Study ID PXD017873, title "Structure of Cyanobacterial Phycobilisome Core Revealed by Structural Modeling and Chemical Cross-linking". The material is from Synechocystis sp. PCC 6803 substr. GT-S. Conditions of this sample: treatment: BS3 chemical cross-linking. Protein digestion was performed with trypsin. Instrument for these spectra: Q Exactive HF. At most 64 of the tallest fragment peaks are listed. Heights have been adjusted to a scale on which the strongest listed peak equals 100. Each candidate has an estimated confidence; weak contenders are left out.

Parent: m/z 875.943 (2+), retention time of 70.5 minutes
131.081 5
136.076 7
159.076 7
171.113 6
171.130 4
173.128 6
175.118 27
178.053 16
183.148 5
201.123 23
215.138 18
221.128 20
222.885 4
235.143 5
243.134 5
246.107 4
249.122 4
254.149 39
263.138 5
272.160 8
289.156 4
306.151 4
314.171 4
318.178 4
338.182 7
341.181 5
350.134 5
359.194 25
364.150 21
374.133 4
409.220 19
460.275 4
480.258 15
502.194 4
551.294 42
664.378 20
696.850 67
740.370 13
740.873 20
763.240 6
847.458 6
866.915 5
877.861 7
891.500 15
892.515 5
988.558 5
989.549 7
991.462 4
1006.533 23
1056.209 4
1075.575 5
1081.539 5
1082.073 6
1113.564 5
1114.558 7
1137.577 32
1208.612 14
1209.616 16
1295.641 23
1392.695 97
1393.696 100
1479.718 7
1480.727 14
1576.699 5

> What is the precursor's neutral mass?
Neutral mass = 2 × (m/z − 1.00728) = 1749.871 Da.

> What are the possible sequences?
GTLSPSAMDNLIAAAYR
Chance of being right: 0.99

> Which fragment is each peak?
175.118 is y1, 338.182 is y2, 409.220 is y3, 480.258 is y4, 551.294 is y5, 664.378 is y6, 891.500 is y8, 1006.533 is y9, 1137.577 is y10, 1208.612 is y11, 1295.641 is y12, 1392.695 is y13, 696.850 is y13++, 1479.718 is y14, 740.370 is y14++, 159.076 is b2, 272.160 is b3, 359.194 is b4, 254.149 is b3-H2O, 341.181 is b4-H2O, 131.081 is a2, 173.128 is int LS-CO, 201.123 is int LS, 215.138 is int TL, 502.194 is int PSAMD, 136.076 is Imm-Y, 740.873 is y14++ 13C, 1209.616 is y11 13C, 1393.696 is y13 13C

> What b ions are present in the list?
b2, b3 and b4.

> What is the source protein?
Photosystem I-associated linker protein CpcL (cpcL, P74625), residues 35 to 51.